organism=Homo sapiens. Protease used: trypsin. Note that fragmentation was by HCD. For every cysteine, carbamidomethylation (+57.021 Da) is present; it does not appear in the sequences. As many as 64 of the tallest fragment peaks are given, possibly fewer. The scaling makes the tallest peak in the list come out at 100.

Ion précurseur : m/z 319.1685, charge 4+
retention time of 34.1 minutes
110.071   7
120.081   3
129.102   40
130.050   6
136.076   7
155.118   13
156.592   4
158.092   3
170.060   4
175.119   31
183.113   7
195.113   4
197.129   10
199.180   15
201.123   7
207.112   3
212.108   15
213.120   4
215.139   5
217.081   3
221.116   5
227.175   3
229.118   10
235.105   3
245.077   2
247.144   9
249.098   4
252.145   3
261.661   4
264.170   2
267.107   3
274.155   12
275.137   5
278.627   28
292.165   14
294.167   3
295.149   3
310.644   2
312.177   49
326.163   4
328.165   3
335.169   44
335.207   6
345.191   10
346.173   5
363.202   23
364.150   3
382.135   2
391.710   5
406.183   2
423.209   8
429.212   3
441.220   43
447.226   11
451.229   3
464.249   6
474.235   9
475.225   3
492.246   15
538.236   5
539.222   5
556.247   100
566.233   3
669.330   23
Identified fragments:
ion	m/z
immonium H	110.071
immonium Y	136.076
y2 2+	156.592
y1-NH3	158.092
y1	175.119
internal-LL-CO	199.180
internal-LD-CO	201.123
internal-YA-CO	207.112
y3-H2O 2+	212.108
internal-DE-CO	217.081
y3 2+	221.116
internal-LL	227.175
internal-LD	229.118
internal-YA	235.105
internal-DE	245.077
internal-EH-H2O	249.098
a2	264.170
internal-EH	267.107
b2-H2O	274.155
b2-NH3	275.137
y4 2+	278.627
b2	292.165
y2-H2O	294.167
y2-NH3	295.149
y2	312.177
y5-H2O 2+	326.163
y5 2+	335.169
a3	335.207
b3-H2O	345.191
b3-NH3	346.173
b3	363.202
internal-YAE	364.150
internal-DEH	382.135
y6 2+	391.710
y3-H2O	423.209
y3	441.220
y7-H2O 2+	447.226
a4	464.249
b4-H2O	474.235
b4	492.246
y4-H2O	538.236
y4-NH3	539.222
y4	556.247
y5	669.330
Proposed peptide: KYAELLDEHR (99%)
Monoisotopic mass: 1272.6463 Da | Precursor mass error: -1.1 ppm | Source protein: Beta-taxilin (TXLNB, Q8N3L3) | Location: 168-177 | Measured neutral mass: 1272.645 Da | Residues the ladder does not order: K1-Y2